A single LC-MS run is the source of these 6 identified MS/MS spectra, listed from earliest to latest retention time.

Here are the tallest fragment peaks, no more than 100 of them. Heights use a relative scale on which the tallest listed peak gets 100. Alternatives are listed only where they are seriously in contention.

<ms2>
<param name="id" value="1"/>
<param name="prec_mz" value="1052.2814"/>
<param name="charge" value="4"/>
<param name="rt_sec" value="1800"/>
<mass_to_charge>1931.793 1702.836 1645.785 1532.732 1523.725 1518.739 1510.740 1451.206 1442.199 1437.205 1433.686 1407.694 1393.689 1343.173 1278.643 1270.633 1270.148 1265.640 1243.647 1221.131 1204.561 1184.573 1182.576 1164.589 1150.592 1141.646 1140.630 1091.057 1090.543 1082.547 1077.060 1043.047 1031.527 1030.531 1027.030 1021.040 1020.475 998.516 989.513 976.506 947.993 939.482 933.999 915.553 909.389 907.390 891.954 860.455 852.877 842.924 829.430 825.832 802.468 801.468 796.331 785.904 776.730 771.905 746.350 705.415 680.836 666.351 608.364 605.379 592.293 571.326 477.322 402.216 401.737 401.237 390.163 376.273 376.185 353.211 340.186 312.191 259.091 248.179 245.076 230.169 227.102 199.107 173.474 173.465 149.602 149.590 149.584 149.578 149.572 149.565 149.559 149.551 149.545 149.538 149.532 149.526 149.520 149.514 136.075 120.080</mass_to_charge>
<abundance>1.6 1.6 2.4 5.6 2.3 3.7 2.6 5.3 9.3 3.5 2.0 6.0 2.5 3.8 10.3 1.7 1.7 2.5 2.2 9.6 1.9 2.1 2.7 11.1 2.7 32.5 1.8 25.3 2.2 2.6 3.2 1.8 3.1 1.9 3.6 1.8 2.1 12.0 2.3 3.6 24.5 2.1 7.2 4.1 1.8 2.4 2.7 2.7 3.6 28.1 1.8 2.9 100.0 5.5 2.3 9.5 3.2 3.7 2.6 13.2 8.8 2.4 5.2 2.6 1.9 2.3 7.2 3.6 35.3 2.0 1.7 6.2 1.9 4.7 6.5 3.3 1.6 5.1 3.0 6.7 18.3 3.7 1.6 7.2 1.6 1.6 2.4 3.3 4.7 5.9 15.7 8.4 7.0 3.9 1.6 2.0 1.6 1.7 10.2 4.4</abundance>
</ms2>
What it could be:
  (+229.16)-GDGTGEGSSINRPINPITGQFLDEESYPEIPPMTK(+229.16) as its M+1 isotope	0.99
Elemental formula: C178[13C]8H292N44[15N]2O62S; Source protein: Guanine nucleotide exchange factor synembryn-like protein (CTHT_0058870, G0SCZ0); Taxon: Chaetomium thermophilum
Assignments:
- 120.080: immonium F
- 136.075: immonium Y
- 199.107: internal-PE-CO
- 227.102: internal-PE
- 230.169: intact tag
- 245.076: internal-DE
- 259.091: internal-EE
- 312.191: internal-PIT
- 340.186: internal-PEI
- 353.211: y4^2+
- 376.185: internal-FLD
- 376.273: y1
- 390.163: internal-YPE
- 401.737: y5^2+
- 402.216: b2
- 477.322: y2
- 571.326: y8^2+
- 608.364: y3
- 680.836: b12^2+
- 705.415: y4
- 746.350: b6
- 785.904: b14^2+
- 802.468: y5
- 842.924: b15^2+
- 915.553: y6
- 947.993: b17^2+
- 989.513: b18-H2O^2+
- 998.516: b18^2+
- 1027.030: b19^2+
- 1082.547: b20-NH3^2+
- 1091.057: b20^2+
- 1141.646: y8
- 1164.589: b21^2+
- 1204.561: b11
- 1221.131: b22^2+
- 1278.643: b23^2+
- 1343.173: b24^2+
- 1407.694: b25^2+
- 1442.199: b26-H2O^2+
- 1451.206: b26^2+
- 1523.725: b27-H2O^2+
- 1532.732: b27^2+
- 1645.785: b29^2+

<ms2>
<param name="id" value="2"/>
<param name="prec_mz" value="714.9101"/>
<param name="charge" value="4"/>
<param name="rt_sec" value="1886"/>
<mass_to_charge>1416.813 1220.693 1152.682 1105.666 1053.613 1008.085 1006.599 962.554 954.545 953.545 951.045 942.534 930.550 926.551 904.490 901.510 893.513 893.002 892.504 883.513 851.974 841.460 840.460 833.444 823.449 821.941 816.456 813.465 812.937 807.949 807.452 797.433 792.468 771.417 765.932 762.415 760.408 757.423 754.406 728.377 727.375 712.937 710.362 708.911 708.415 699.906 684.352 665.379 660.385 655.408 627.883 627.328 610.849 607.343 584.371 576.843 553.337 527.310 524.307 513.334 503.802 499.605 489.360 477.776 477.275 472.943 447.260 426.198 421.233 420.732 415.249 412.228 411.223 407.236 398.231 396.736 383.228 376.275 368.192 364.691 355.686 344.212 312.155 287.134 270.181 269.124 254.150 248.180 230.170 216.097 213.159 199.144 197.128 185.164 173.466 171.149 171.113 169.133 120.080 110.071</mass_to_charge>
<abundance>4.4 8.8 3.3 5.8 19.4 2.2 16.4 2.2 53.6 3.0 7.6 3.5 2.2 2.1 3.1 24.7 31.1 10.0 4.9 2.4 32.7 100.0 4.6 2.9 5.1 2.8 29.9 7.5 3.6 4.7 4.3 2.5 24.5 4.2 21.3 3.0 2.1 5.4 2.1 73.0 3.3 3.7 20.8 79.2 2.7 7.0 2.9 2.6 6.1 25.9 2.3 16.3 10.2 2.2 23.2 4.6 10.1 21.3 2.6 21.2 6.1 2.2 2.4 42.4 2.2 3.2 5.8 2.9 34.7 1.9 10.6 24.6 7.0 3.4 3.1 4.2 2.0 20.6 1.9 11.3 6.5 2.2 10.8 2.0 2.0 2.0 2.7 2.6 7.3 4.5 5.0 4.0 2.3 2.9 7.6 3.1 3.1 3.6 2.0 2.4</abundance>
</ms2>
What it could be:
  (+229.16)-NAPDTILVVATNPVDVLTHAAHK(+229.16) as its M+2 isotope	0.99
Elemental formula: C122[13C]8H214N32[15N]2O37; Source protein: L-lactate dehydrogenase (CTHT_0055530, G0SC13); Taxon: Chaetomium thermophilum
Assignments:
- 110.071: immonium H
- 169.133: internal-PV-CO
- 171.113: internal-VA
- 171.149: internal-VV-CO
- 185.164: internal-LV-CO
- 197.128: internal-PV
- 199.144: internal-VV
- 213.159: internal-LV
- 216.097: internal-TN
- 230.170: intact tag
- 269.124: internal-ATN-H2O
- 270.181: internal-VVA
- 287.134: internal-ATN
- 312.155: internal-PVD
- 344.212: b1
- 376.275: y1
- 396.736: y5^2+
- 411.223: internal-PVDV
- 415.249: b2
- 426.198: internal-NPVD
- 447.260: y6^2+
- 472.943: y11^3+
- 503.802: y7^2+
- 513.334: y2
- 524.307: internal-PVDVL
- 553.337: y8^2+
- 584.371: y3
- 610.849: y9^2+
- 627.328: b4
- 655.408: y4
- 660.385: y10^2+
- 699.906: y11-H2O^2+
- 708.911: y11^2+
- 710.362: b5-H2O
- 728.377: b5
- 757.423: y12-NH3^2+
- 765.932: y12^2+
- 792.468: y5
- 807.452: y13-H2O^2+
- 807.949: y13-NH3^2+
- 813.465: a6
- 816.456: y13^2+
- 823.449: b6-H2O
- 841.460: b6
- 851.974: y14^2+
- 892.504: y15-H2O^2+
- 893.002: y15-NH3^2+
- 893.513: y6
- 901.510: y15^2+
- 926.551: a7
- 942.534: y16-NH3^2+
- 951.045: y16^2+
- 954.545: b7
- 1006.599: y7
- 1053.613: b8
- 1105.666: y8
- 1152.682: b9
- 1220.693: y9
- 1416.813: y11

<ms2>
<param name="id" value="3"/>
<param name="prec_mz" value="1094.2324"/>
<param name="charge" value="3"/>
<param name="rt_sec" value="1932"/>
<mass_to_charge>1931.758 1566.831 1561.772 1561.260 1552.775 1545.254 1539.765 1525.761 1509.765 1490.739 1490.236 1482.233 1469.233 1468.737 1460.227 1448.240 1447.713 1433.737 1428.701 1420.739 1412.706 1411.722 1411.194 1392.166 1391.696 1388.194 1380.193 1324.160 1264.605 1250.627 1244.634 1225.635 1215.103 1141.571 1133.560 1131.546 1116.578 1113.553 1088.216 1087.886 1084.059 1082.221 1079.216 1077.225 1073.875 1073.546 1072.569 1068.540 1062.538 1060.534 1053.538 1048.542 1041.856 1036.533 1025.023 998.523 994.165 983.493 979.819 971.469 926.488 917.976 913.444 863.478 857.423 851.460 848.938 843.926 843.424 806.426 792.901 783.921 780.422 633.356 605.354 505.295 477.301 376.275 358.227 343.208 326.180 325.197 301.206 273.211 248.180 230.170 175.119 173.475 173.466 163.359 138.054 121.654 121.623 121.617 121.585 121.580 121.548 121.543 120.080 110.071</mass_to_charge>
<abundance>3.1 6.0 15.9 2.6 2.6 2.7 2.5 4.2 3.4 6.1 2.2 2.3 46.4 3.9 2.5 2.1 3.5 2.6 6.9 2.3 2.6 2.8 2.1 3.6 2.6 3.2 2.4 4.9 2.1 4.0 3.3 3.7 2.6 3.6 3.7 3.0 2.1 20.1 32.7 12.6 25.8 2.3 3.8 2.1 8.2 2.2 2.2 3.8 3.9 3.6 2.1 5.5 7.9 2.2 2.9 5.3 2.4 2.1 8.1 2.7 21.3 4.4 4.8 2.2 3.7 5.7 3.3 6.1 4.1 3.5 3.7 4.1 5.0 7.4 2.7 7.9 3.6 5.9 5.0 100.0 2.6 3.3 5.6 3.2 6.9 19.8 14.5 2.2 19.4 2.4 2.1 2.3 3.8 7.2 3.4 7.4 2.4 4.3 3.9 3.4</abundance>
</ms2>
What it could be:
  (+229.16)-AGFQFAFDTVDREPMFATFGK(+229.16)DPAR as its M+1 isotope	0.99
Elemental formula: C145[13C]8H225N35[15N]2O41S; Source protein: O-methyltransferase C-terminal domain-containing protein (CTHT_0014040, G0S1L6); Taxon: Chaetomium thermophilum
Assignments:
- 120.080: immonium F
- 175.119: y1
- 230.170: intact tag
- 273.211: a1
- 301.206: b1
- 325.197: y3-H2O
- 326.180: y3-NH3
- 343.208: y3
- 358.227: b2
- 477.301: a3
- 505.295: b3
- 633.356: b4
- 780.422: b5
- 783.921: y12^2+
- 792.901: b12^2+
- 851.460: b6
- 857.423: b13^2+
- 917.976: y14-NH3^2+
- 926.488: y14^2+
- 971.469: b15^2+
- 998.523: b7
- 1025.023: y16-NH3^2+
- 1084.059: y17^2+
- 1087.886: precursor-H2O^3+
- 1088.216: precursor-NH3^3+
- 1113.553: b8
- 1141.571: y18^2+
- 1215.103: y19^2+
- 1250.627: y20^2+
- 1324.160: y21^2+
- 1388.194: y22^2+
- 1411.722: b21^2+
- 1428.701: b11
- 1460.227: b22-H2O^2+
- 1469.233: b22^2+
- 1490.236: y24^2+
- 1490.739: y24^2+ 13C
- 1566.831: y12

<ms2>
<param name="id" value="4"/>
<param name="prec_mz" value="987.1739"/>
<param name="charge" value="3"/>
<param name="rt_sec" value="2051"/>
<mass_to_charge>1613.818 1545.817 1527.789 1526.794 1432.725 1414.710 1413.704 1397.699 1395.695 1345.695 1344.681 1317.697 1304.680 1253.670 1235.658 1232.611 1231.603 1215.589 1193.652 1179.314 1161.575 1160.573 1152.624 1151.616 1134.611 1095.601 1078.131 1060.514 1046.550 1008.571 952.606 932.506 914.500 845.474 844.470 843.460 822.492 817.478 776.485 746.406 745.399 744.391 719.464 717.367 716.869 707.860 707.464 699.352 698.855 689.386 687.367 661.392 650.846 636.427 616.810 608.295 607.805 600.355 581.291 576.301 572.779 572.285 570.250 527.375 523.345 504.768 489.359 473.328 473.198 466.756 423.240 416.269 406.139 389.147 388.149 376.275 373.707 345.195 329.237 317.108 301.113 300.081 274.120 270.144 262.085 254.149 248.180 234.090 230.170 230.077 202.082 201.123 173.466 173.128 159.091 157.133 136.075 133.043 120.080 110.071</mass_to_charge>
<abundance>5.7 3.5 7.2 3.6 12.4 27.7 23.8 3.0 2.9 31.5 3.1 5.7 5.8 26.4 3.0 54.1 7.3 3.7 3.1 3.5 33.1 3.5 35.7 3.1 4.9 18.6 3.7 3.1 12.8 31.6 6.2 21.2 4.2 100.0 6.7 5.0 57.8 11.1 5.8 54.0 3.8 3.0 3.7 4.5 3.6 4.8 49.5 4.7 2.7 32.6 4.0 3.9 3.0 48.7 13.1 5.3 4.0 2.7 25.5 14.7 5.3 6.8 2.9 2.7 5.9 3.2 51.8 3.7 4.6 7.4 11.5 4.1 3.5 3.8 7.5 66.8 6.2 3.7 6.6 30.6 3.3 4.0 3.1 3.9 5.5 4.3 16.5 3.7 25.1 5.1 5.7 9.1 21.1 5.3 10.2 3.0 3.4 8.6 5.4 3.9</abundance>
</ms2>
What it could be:
  (+229.16)-VSC(+57.02)LGVSNDAISLC(+57.02)TGSWDAFLK(+229.16) as its M+1 isotope	0.99
Elemental formula: C124[13C]8H210N30[15N]2O40S2; Source protein: G protein beta subunit-like protein (CTHT_0026600, G0S6L1); Taxon: Chaetomium thermophilum
Assignments:
- 120.080: immonium F
- 133.043: immonium C(cam)
- 159.091: immonium W
- 173.128: internal-IS-CO
- 201.123: internal-IS
- 202.082: internal-SN
- 230.077: internal-ND
- 230.170: intact tag
- 234.090: internal-C(+57.02)T-CO
- 262.085: internal-C(+57.02)T
- 274.120: internal-C(+57.02)L
- 301.113: internal-NDA
- 317.108: internal-SND
- 329.237: b1
- 376.275: y1
- 388.149: internal-SNDA
- 389.147: internal-SWD
- 406.139: internal-C(+57.02)TGS
- 416.269: b2
- 489.359: y2
- 576.301: b3
- 636.427: y3
- 661.392: a4
- 689.386: b4
- 707.464: y4
- 746.406: b5
- 817.478: a6
- 822.492: y5
- 845.474: b6
- 914.500: b7-H2O
- 932.506: b7
- 1008.571: y6
- 1046.550: b8
- 1095.601: y7
- 1134.611: y8-H2O
- 1152.624: y8
- 1161.575: b9
- 1215.589: b10-NH3
- 1232.611: b10
- 1235.658: y9-H2O
- 1253.670: y9
- 1317.697: a11
- 1345.695: b11
- 1395.695: y10-H2O
- 1413.704: y10
- 1414.710: b12-H2O
- 1432.725: b12
- 1526.794: y11
- 1527.789: b13-H2O
- 1545.817: b13
- 1613.818: y12

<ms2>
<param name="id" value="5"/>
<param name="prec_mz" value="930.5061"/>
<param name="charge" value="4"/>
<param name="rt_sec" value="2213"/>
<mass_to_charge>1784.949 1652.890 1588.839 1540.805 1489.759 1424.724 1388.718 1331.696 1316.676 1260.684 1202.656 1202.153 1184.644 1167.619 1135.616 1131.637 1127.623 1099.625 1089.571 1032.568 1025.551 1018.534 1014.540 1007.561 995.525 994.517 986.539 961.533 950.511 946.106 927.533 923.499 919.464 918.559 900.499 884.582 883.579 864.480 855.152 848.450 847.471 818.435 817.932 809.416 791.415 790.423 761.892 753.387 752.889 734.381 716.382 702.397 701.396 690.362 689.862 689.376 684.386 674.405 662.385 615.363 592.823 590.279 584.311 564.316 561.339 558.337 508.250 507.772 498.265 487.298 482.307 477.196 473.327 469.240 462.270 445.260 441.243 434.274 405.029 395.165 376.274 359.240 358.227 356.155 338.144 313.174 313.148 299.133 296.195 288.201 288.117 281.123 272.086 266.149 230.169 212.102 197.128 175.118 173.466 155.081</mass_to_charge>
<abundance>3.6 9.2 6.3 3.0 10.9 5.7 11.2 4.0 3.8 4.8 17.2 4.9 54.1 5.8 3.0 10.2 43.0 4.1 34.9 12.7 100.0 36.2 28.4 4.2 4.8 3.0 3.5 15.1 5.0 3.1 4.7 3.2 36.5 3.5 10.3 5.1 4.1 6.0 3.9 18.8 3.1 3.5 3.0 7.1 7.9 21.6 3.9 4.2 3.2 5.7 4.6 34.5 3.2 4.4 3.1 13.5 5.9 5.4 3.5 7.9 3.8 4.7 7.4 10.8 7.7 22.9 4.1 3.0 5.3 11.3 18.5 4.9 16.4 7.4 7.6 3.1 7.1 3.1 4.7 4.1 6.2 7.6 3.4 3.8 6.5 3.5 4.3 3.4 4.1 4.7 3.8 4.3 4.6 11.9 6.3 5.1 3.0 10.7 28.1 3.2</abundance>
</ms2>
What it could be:
  (+229.16)-QSLGSPTNLGP(+15.99)GGSGLPPAPVVTGEIAVETMAQALR as its M+1 isotope	0.85
Elemental formula: C158[13C]4H270N43[15N]O53S; Source protein: Uncharacterized protein (CTHT_0062390, G0SE46); Taxon: Chaetomium thermophilum
Assignments:
- 175.118: y1
- 197.128: internal-PV
- 230.169: intact tag
- 266.149: internal-PPA
- 288.117: internal-TGE
- 288.201: y2
- 296.195: internal-PVV
- 313.148: internal-PTN
- 358.227: b1
- 359.240: y3
- 445.260: b2
- 462.270: internal-PPAPV
- 487.298: y4
- 561.339: internal-PPAPVV
- 592.823: y11-H2O^2+
- 615.363: b4
- 674.405: a5
- 684.386: b5-H2O
- 689.376: y6
- 702.397: b5
- 790.423: y7
- 900.499: b7
- 919.464: y8
- 986.539: a8
- 1014.540: b8
- 1018.534: y9
- 1025.551: y20^2+
- 1089.571: y10
- 1099.625: a9
- 1127.623: b9
- 1167.619: b10-NH3
- 1184.644: b10
- 1202.656: y11
- 1331.696: y12
- 1388.718: y13
- 1489.759: y14
- 1588.839: y15
- 1784.949: y17

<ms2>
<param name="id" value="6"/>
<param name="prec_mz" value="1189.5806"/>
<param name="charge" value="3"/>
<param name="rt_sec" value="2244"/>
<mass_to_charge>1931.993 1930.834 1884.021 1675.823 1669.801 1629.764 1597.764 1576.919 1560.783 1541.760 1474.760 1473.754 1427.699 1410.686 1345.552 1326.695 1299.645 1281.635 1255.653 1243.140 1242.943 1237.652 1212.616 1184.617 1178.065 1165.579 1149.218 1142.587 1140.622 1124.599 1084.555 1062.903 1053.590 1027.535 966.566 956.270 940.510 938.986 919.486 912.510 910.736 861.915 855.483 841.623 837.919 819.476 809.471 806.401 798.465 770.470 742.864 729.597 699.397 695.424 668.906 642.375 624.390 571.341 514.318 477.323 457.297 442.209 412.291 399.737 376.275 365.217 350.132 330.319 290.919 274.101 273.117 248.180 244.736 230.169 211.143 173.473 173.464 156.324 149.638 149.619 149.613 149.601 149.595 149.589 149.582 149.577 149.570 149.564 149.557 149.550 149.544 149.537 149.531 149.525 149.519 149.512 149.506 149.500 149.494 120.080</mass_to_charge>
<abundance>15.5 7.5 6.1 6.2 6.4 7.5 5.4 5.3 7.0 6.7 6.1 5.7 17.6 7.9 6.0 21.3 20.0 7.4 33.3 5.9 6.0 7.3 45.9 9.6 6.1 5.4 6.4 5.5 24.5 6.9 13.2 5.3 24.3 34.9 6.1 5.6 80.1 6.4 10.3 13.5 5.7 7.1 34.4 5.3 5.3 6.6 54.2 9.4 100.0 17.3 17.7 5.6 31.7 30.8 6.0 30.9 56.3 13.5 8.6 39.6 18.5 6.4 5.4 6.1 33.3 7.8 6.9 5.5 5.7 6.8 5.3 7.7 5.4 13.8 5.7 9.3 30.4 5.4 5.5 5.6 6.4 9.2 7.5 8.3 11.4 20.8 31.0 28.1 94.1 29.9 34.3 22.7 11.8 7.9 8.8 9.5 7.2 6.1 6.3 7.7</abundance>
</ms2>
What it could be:
  (+229.16)-GGLGGAGVGGDGQSQGGSVFDSFADSLM(+15.99)NAFTK(+229.16) as its M+1 isotope	0.98
Elemental formula: C147[13C]8H239N39[15N]2O53S; Source protein: Sorting nexin-4 (CTHT_0073420, G0SHU6); Taxon: Chaetomium thermophilum
Assignments:
- 120.080: immonium F
- 230.169: intact tag
- 273.117: internal-GQS
- 274.101: internal-ADS
- 350.132: internal-FDS
- 376.275: y1
- 457.297: b3
- 477.323: y2
- 514.318: b4
- 571.341: b5
- 624.390: y3
- 642.375: b6
- 695.424: y4
- 699.397: b7
- 770.470: a8
- 798.465: b8
- 809.471: y5
- 855.483: b9
- 912.510: b10
- 1027.535: b11
- 1084.555: b12
- 1184.617: a13
- 1212.616: b13
- 1281.635: b14-H2O
- 1299.645: b14
- 1410.686: b15-NH3
- 1427.699: b15
- 1541.760: b17

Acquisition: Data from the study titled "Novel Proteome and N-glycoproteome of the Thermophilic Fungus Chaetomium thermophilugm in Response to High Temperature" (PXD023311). Sample: Thermochaetoides thermophila. The peptides come from proteins digested with trypsin. For these measurements the instrument was Q Exactive Plus and fragmentation was done by HCD.